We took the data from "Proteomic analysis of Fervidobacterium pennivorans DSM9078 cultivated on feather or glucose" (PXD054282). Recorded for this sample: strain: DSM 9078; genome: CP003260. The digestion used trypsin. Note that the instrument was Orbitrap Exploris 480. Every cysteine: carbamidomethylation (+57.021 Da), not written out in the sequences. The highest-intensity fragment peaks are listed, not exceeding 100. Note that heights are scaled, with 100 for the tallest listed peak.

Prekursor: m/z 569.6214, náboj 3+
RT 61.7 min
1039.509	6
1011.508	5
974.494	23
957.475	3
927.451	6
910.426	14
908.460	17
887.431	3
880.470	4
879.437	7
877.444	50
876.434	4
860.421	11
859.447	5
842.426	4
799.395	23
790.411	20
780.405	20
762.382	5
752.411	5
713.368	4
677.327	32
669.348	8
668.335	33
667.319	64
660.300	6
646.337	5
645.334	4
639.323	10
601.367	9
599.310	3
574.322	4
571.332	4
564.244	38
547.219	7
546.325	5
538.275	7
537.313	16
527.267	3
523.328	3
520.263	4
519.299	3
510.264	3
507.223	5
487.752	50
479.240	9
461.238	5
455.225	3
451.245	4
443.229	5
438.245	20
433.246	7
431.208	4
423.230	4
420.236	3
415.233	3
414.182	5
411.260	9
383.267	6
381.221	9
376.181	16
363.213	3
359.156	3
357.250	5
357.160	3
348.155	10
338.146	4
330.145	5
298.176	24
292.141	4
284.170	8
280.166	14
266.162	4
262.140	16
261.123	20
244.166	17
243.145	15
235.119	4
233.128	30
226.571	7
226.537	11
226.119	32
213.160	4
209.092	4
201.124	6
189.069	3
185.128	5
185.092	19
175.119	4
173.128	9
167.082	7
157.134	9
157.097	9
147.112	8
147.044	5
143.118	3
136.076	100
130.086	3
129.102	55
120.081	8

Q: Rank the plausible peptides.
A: RFFSEIQMMVGPHK - very high

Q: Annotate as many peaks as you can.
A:
imm(F) 120.08
y1-H2O 129.10
y1-NH3 130.09
y1 147.11
y2-H2O 266.16
y2 284.17
int. GPH 292.14
y3-H2O 363.21
y3 381.22
y4-H2O 420.24
y4 438.25
b3 451.25
y5 537.31
b4 538.28
a5 639.32
b5 667.32
a6 752.41
b6 780.41
y7 799.40
a7 880.47
b7 908.46
y8-NH3 910.43
y8 927.45
a8 1011.51
b8 1039.51

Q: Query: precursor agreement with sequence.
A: theoretical_mz=569.6217; error=-0.5 ppm.